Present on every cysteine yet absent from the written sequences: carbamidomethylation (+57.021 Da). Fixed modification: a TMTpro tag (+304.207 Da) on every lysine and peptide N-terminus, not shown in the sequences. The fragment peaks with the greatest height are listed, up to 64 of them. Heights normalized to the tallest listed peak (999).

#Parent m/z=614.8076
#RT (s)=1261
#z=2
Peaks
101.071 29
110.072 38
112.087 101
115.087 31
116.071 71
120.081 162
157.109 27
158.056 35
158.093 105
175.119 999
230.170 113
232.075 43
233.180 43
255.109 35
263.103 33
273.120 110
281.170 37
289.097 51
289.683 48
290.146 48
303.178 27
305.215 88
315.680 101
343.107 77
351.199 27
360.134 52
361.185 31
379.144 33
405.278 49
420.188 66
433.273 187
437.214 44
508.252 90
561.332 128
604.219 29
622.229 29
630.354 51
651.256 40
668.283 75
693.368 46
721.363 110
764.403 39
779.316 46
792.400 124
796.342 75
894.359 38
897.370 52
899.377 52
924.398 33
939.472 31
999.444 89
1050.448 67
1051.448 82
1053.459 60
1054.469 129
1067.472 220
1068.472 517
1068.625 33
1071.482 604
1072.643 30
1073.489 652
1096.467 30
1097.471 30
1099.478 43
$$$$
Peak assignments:
ion	m/z
y(1) +R	175.119
y(2) +D	290.146
y(3) +F	437.214
y(4) +A	508.252
y(5) +C	668.283
y(6) +Q	796.342
b(1) +Q	433.273
b(2) +Q	561.332
b(3) +C	721.363
b(4) +A	792.400
b(5) +F	939.472
y(1)-H2O	157.109
y(1)-NH3	158.093
y(2)-NH3	273.120
y(3)-NH3	420.188
y(5)-NH3	651.256
y(6)-NH3	779.316
a(1)	405.278
a(3)	693.368
a(4)	764.403
int(QCA)	360.134
int(CAF)	379.144
immonium Q	101.071
immonium R-NH3	112.087
immonium F	120.081
intact tag	305.215
Best candidate: QQCAFDR
Confidence: confident, 99%
Modifications: only the fixed ones; Molecular formula: C45[13C]7H82N14[15N]2O16S; Theoretical neutral mass: 1227.5991 Da; Precursor error: +1.3 ppm; Explained intensity: 44%; Backbone bonds with an ion: 6 of 6; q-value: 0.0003; Precursor neutral mass: 1227.601 Da

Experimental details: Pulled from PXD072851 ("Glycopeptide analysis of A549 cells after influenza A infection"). Sample conditions: organism: Homo sapiens; influenza A virus; strain: A549; material: cells; fraction: F13. Peptides were generated by digestion with trypsin. Method used for fragmentation: HCD.